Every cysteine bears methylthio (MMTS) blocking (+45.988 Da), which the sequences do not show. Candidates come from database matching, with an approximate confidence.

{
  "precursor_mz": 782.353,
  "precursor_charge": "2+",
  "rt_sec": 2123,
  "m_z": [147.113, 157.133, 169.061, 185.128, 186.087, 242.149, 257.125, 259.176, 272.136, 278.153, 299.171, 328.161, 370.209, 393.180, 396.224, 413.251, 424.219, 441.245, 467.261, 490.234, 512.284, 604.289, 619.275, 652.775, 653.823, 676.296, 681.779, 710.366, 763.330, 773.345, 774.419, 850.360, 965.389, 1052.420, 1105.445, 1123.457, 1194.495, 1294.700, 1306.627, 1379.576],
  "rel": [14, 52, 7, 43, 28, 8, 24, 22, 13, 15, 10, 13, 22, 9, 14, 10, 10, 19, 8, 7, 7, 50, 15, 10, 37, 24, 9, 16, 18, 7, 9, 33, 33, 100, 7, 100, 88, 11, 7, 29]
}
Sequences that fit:
#1 ALGQAASDSSGPEDMK - 0.99
Elemental formula: C62H102N18O27S; Calculated monoisotopic mass: 1562.6883 Da; Explained intensity: 79%; Cleavages seen: 13 of 15; Protein match: Nodal modulator 1 (Nomo1, D3ZSA9); Location: 1204-1219; Species: Rattus norvegicus; Observed mass: 1562.691 Da; Stretches of unproven order: A1-L2, P12-E13
Peaks accounted for: y1+ at 147.113, y2+ at 278.153, y3+ at 393.180, y5+ at 619.275, y6+ at 676.296, y7+ at 763.330, y8+ at 850.360, y9+ at 965.389, y10+ at 1052.420, y11+ at 1123.457, y12+ at 1194.495, y14+ at 1379.576, b2+ at 185.128, b3+ at 242.149, b4+ at 370.209, b5+ at 441.245, b6+ at 512.284, y11-H2O+ at 1105.445, y13-H2O++ at 652.775, y14-NH3++ at 681.779, b5-NH3+ at 424.219, a2+ at 157.133, a5+ at 413.251, precursor-H2O++ at 773.345, internal GQ at 186.087, internal GQA at 257.125, internal LGQ at 299.171, internal GQAA at 328.161

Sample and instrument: Sample source (organism): Rattus norvegicus. Sample details: strain: BXH6 recombinant inbred; material: liver; genotype: wild type. Protease: trypsin. Spectra from Orbitrap Exploris 480, fragmentation method HCD.